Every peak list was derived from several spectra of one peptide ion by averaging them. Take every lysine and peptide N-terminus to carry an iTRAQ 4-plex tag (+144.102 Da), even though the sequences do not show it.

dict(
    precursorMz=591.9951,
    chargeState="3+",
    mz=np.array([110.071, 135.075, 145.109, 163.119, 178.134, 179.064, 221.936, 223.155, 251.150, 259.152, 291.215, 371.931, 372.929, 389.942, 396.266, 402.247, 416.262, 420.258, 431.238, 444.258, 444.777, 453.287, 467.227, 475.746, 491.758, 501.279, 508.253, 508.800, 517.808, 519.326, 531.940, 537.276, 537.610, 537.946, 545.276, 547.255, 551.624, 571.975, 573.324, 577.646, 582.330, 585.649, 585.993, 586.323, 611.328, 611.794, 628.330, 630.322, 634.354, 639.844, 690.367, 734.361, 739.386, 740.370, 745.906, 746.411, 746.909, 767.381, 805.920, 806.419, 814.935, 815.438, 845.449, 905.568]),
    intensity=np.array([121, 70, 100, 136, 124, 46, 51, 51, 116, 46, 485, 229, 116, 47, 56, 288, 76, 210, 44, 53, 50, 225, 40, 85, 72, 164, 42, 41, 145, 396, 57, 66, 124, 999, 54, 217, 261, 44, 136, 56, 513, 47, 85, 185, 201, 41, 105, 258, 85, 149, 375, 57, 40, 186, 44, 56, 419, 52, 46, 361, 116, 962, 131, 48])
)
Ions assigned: 291.22 -> y_1+; 420.26 -> y_2+; 519.33 -> y_3+; 396.27 -> y_4++; 905.57 -> y_5+; 453.29 -> y_5++; 517.81 -> y_6++; 582.33 -> y_7++; 639.84 -> y_8++; 690.37 -> y_9++; 746.91 -> y_10++; 611.33 -> b_4+; 740.37 -> b_5+; 628.33 -> b_8++; 402.25 -> y_2-H2O+; 444.78 -> y_5-NH3++; 508.80 -> y_6-H2O++; 573.32 -> y_7-H2O++; 585.99 -> precursor-H2O+++; 586.32 -> precursor-NH3+++; 110.07 -> imm H; 145.11 -> cleaved tag
Rank 1: HLTDEENKVEK - 99%
PTMs: only the fixed ones
Theoretical neutral mass: 1772.9634 Da
Explained intensity: 44%
Cleavages seen: 10 of 10

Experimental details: The sample was sourced from Plasmodium falciparum. Fragmentation was carried out by HCD.